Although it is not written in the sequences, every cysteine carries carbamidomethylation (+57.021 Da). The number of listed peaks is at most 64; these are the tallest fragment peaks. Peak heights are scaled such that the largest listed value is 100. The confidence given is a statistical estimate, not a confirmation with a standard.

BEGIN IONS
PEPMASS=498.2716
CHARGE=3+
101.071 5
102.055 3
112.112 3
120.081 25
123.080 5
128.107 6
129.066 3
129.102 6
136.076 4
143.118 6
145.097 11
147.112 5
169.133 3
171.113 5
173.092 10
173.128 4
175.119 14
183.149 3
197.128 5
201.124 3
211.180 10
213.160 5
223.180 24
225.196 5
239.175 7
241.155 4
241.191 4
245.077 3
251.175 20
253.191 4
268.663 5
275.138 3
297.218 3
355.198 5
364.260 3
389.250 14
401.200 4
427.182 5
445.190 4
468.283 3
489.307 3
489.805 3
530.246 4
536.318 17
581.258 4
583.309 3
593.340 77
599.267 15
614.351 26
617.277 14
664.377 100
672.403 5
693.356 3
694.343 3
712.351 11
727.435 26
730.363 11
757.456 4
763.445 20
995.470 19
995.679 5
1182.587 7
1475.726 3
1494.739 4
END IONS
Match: TAIDESLVAGFTIR
Reliability: 99%
Modified residues: none | Elemental formula: C66H109N17O22 | Precursor mass error: -0.2 ppm | Intensity explained: 60% | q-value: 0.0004 | Precursor neutral mass: 1491.793 Da
Peaks accounted for:
int. AG-CO: 101.071
Imm-E: 102.055
Imm-F: 120.081
int. AG: 129.066
int. VA-CO: 143.118
a2: 145.097
int. VA: 171.113
b2: 173.092
int. SL-CO: 173.128
y1: 175.119
int. SL: 201.124
int. LV: 213.160
int. DE: 245.077
y4++: 268.663
y3: 389.250
b4: 401.200
int. IDES: 445.190
b5: 530.246
y4: 536.318
y5: 593.340
b6-H2O: 599.267
b6: 617.277
y6: 664.377
b7-H2O: 712.351
b7: 730.363
y7: 763.445

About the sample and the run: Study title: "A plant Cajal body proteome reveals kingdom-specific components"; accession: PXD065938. Sampled organism(s): Nicotiana benthamiana. Experimental condition: material: leaf nuclear fractions and isolated Cajal bodies; extract: fluorescence-activated sorted nuclei and particles, crosslink reversed; method: label-free, Orbitrap Exploris 480, top20 HCD; pooled peak list. The proteins had been digested by trypsin. These are deconvoluted peaks, so an ion of higher charge, the precursor included, can appear at its 1+ m/z.